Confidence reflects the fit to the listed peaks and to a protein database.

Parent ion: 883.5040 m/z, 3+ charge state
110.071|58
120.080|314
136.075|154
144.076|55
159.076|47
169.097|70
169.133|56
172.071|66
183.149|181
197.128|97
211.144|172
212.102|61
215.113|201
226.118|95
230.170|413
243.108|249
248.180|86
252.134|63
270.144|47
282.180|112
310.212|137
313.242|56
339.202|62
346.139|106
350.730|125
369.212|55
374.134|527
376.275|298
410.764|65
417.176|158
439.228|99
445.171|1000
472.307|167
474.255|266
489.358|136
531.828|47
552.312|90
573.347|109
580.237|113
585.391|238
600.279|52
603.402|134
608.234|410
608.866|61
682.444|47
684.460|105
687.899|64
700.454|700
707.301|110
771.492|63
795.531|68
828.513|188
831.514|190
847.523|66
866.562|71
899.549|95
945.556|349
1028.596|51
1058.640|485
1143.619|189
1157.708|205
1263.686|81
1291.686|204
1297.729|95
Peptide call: [TMT6plex]-LIHNIIETAASIPEGQNELK[TMT6plex]
Posterior probability: 90%
PTMs: a TMT 6/10/11-plex tag on the N-terminus and a TMT 6/10/11-plex tag on K20
Theoretical neutral mass: 2647.4951 Da
Precursor error: -1.8 ppm
Protein's organism: Chaetomium thermophilum
Observed mass: 2647.490 Da
Identified fragments:
110.071|58 [imm. H]
120.080|314 [?]
136.075|154 [?]
144.076|55 [?]
159.076|47 [?]
169.097|70 [?]
169.133|56 [?]
172.071|66 [?]
183.149|181 [?]
197.128|97 [?]
211.144|172 [?]
212.102|61 [?]
215.113|201 [?]
226.118|95 [?]
230.170|413 [intact tag]
243.108|249 [?]
248.180|86 [?]
252.134|63 [?]
270.144|47 [?]
282.180|112 [?]
310.212|137 [?]
313.242|56 [?]
339.202|62 [?]
346.139|106 [?]
350.730|125 [?]
369.212|55 [?]
374.134|527 [?]
376.275|298 [y1]
410.764|65 [b5++]
417.176|158 [?]
439.228|99 [?]
445.171|1000 [?]
472.307|167 [?]
474.255|266 [?]
489.358|136 [y2]
531.828|47 [b7++]
552.312|90 [?]
573.347|109 [b8-H2O++]
580.237|113 [?]
585.391|238 [?]
600.279|52 [?]
603.402|134 [?]
608.234|410 [?]
608.866|61 [b9-H2O++]
682.444|47 [?]
684.460|105 [?]
687.899|64 [b11-H2O++]
700.454|700 [?]
707.301|110 [?]
771.492|63 [?]
795.531|68 [?]
828.513|188 [?]
831.514|190 [?]
847.523|66 [?]
866.562|71 [?]
899.549|95 [?]
945.556|349 [?]
1028.596|51 [?]
1058.640|485 [?]
1143.619|189 [y8]
1157.708|205 [?]
1263.686|81 [?]
1291.686|204 [?]
1297.729|95 [?]

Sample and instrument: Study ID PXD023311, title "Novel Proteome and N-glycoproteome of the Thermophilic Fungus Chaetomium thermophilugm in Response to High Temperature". Organism: Thermochaetoides thermophila. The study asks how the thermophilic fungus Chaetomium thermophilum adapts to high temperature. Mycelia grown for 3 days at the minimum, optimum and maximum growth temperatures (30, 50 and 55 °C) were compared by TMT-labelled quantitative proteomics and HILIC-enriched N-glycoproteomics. Sample conditions: strain: CGMCC 3.17990; material: mycelium; medium: CCM medium; time: 3 days growth; temperature: 30, 50 and 55 °C mixed in one TMT set; fraction: 7. Proteolysis: trypsin. The measurements used Q Exactive Plus as the mass spectrometer and HCD for fragmentation.